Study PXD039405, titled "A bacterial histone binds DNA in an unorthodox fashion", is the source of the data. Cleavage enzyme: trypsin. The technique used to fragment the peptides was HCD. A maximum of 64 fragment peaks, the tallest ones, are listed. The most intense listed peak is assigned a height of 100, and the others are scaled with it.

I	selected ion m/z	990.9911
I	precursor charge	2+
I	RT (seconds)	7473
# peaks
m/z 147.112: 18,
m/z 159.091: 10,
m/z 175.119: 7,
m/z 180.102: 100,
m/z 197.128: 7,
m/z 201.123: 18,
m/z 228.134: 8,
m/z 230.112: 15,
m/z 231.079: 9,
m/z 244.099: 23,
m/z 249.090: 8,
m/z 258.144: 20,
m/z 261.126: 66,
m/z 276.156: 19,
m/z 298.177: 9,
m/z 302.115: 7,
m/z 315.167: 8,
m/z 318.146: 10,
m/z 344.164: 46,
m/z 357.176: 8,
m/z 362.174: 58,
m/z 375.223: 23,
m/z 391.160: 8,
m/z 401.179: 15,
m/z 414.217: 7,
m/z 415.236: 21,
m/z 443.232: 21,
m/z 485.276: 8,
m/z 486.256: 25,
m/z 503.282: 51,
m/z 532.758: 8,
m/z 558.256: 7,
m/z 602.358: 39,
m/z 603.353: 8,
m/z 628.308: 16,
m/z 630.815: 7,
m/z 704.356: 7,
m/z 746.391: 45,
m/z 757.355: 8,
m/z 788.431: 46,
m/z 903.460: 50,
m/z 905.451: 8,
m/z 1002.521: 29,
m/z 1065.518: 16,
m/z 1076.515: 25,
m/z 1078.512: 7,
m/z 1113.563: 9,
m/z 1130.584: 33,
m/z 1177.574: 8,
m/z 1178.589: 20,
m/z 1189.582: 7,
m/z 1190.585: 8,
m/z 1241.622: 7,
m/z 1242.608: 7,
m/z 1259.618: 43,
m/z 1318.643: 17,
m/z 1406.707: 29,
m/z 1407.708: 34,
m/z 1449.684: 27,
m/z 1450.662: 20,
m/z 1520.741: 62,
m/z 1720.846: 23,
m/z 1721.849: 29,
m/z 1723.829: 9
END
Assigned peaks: y1 147.112, y2 276.156, y3 375.223, y4 503.282, y5 602.358, y6 788.431, y7 903.460, y8 1002.521, y9 1130.584, y10 1259.618, y11 1406.707, y12 1520.741, y14 1720.846, b2 261.126, b3 362.174, b9 1078.512, y2-H2O 258.144, y4-H2O 485.276, y4-NH3 486.256, y9-NH3 1113.563, y10-H2O 1241.622, y10-NH3 1242.608, b2-CH4SO 197.128, b3-CH4SO 298.177, b3-H2O 344.164, b4-H2O 443.232, b5-NH3 558.256, b6-H2O 704.356, TV internal 201.123, QV internal 228.134, M(ox)T-H2O internal 231.079, M(ox)T internal 249.090, DW internal 302.115, TVN internal 315.167, EQV internal 357.176, NFE internal 391.160, VDW internal 401.179, imm. W 159.091, y11 isotope 1407.708, y14 isotope 1721.849
Proposed peptide: LM(ox)TVNFEQVDWVQVEK (99%)
Mods: oxidation on M2 | Monoisotopic mass: 1979.9663 Da | Precursor mass error: +0.7 ppm | Share of listed intensity explained: 68% | Backbone bonds with an ion: 14 of 15 | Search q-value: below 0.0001 | Protein: DUF4340 domain-containing protein (B9G79_13480, A0A1Z3NAN2) | Position in protein: 40-55 | Protein's organism: Bdellovibrio bacteriovorus | Neutral mass: 1979.968 Da | Order not fixed by the main ion series: L1-M2